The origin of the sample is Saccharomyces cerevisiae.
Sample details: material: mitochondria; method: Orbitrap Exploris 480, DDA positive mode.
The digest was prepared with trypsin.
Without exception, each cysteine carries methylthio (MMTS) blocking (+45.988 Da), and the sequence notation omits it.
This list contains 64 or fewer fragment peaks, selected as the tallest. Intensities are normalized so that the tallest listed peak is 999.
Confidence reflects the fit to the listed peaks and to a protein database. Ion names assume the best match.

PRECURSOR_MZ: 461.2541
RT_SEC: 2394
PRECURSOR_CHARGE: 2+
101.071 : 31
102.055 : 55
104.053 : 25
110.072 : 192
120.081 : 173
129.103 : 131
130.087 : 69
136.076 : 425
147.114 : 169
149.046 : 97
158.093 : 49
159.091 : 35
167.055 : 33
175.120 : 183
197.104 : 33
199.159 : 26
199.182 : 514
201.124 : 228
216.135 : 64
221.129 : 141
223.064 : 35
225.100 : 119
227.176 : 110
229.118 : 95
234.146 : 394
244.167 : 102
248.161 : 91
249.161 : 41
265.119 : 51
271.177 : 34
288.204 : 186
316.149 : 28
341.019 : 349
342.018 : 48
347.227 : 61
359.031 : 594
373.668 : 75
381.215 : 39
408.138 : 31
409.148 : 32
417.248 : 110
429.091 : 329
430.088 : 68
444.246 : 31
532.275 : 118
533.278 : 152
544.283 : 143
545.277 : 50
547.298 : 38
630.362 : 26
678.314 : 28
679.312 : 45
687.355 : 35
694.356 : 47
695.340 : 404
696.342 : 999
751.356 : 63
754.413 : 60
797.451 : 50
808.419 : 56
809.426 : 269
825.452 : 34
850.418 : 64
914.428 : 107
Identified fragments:
y1 175.120
y2 288.204
y3 417.248
y4 532.275
y5 695.340
y6 808.419
b2 227.176
y1-NH3 158.093
y2-NH3 271.177
y5-NH3 678.314
a2 199.182
immonium E 102.055
immonium Y 136.076
Interpretation: LLYDEIR 0.99
Bond coverage: 6 of 6
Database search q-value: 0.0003
Neutral mass: 920.494 Da